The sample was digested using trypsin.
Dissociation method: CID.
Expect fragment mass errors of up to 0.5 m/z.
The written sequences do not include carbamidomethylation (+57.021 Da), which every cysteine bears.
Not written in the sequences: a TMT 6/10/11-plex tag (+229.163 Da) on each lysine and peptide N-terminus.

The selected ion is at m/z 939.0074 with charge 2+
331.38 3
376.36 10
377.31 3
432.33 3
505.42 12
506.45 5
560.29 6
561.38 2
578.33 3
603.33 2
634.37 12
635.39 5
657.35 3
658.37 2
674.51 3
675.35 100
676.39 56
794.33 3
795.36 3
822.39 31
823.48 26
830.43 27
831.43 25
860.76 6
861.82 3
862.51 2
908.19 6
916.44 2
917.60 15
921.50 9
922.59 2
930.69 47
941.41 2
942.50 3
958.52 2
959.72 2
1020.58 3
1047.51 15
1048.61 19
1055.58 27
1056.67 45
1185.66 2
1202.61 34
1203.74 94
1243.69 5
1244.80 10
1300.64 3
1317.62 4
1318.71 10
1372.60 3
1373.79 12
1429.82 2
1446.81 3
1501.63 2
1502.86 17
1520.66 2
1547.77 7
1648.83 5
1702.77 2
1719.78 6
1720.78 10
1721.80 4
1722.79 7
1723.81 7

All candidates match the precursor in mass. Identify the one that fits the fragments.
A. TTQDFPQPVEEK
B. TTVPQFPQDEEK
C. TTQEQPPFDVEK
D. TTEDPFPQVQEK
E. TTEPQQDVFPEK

Final answer: A, TTQDFPQPVEEK. The matched b and y ions number 17 for A, 9 for B, 8 for C, 11 for D and 8 for E.

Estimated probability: 0.99
Labelled peaks: y(1) at 376.36, y(2) at 505.42, y(3) at 634.37, y(5) at 830.43, y(6) at 958.52, y(7) at 1055.58, y(8) at 1202.61, y(9) at 1317.62, b(1) at 331.38, b(2) at 432.33, b(3) at 560.29, b(4) at 675.35, b(5) at 822.39, b(7) at 1047.51, b(9) at 1243.69, b(10) at 1372.60, b(11) at 1501.63, y(6)-NH3 at 941.41, y(8)-NH3 at 1185.66, y(9)-NH3 at 1300.64, b(4)-H2O at 657.35, a(5) at 794.33, y(1) M+1 at 377.31, y(2) M+1 at 506.45, b(3) M+1 at 561.38, y(3) M+1 at 635.39, b(4) M+1 at 676.39